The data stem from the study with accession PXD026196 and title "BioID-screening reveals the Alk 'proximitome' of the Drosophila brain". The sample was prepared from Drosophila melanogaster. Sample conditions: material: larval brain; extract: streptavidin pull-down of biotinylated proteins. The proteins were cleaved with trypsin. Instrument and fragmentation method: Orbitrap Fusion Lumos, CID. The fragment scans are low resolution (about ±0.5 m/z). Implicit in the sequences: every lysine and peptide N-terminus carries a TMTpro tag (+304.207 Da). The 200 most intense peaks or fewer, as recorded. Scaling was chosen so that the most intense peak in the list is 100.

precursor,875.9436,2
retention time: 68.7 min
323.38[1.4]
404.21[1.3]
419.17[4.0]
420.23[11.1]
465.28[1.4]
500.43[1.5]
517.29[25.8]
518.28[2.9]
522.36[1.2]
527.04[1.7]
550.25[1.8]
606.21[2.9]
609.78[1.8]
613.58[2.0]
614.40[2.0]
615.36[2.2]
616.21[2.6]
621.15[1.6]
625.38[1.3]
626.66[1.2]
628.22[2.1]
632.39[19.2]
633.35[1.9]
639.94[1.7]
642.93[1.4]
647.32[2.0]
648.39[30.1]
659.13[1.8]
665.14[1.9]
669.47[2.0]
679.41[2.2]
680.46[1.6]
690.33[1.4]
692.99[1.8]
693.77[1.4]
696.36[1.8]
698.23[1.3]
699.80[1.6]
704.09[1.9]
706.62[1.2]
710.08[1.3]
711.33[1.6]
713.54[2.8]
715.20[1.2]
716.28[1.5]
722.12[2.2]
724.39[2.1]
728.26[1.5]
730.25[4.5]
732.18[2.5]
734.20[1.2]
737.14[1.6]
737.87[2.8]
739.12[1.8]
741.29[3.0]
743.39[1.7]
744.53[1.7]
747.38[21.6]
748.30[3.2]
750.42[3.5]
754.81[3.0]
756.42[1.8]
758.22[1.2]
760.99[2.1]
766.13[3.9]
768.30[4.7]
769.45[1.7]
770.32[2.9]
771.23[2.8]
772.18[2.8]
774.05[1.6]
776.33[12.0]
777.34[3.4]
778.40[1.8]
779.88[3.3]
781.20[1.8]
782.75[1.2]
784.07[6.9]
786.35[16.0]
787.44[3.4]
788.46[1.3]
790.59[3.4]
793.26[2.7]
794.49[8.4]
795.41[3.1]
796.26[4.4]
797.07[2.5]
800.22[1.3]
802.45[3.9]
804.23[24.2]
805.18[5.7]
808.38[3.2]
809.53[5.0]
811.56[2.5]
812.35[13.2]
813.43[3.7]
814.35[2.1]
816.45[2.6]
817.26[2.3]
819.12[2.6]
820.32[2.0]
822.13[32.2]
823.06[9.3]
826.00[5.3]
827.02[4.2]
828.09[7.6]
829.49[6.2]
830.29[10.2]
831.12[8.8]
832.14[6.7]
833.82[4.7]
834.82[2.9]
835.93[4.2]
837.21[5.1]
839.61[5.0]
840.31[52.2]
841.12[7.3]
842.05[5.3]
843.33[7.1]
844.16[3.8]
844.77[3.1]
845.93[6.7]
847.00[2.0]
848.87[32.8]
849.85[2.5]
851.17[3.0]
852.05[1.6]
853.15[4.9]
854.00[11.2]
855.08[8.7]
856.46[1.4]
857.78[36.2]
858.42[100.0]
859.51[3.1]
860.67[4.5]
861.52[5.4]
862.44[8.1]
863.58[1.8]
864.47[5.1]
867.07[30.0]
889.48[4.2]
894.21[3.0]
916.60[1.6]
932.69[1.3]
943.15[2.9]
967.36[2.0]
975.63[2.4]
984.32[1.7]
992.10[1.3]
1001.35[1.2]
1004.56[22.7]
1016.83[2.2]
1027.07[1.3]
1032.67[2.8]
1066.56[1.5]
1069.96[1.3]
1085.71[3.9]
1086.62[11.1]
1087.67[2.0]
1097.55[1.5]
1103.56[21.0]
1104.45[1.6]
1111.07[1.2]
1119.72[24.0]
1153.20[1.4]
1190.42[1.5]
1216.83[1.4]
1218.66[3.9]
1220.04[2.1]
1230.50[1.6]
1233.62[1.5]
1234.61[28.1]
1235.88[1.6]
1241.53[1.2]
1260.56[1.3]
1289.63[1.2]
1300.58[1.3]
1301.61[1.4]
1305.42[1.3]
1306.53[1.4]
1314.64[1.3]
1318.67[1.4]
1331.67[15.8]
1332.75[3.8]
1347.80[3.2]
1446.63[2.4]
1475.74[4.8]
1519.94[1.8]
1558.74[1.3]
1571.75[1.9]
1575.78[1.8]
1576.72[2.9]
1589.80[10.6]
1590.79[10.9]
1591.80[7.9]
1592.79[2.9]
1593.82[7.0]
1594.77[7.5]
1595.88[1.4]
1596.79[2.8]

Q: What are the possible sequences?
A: {"DLDQIDDDLQTR": "confident, 99%"}

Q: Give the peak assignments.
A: b1+ at 420.23; y4+ at 517.29; y4+ isotope at 518.28; y5-NH3+ at 615.36; y5+ at 632.39; y5+ isotope at 633.35; b3+ at 648.39; y6+ at 747.38; y6+ isotope at 748.30; b4+ at 776.33; b4+ isotope at 777.34; a5+ at 861.52; y7+ at 862.44; y7+ isotope at 863.58; prec-H2O++ at 867.07; b5+ at 889.48; b6+ at 1004.56; y9-NH3+ at 1086.62; y9-NH3+ isotope at 1087.67; y9+ at 1103.56; y9+ isotope at 1104.45; b7+ at 1119.72; y10+ at 1218.66; b8+ at 1234.61; y11+ at 1331.67; y11+ isotope at 1332.75; b9+ at 1347.80; b10+ at 1475.74; b11+ at 1576.72

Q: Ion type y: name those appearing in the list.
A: y4, y5, y6, y7, y9, y10 and y11.

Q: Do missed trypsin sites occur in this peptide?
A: No site was missed.

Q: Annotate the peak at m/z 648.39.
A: m/z 648.39 is identified as b3+, representing the first 3 residues (DLD), charge 1+.

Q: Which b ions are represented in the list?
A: b1, b3, b4, b5, b6, b7, b8, b9, b10 and b11.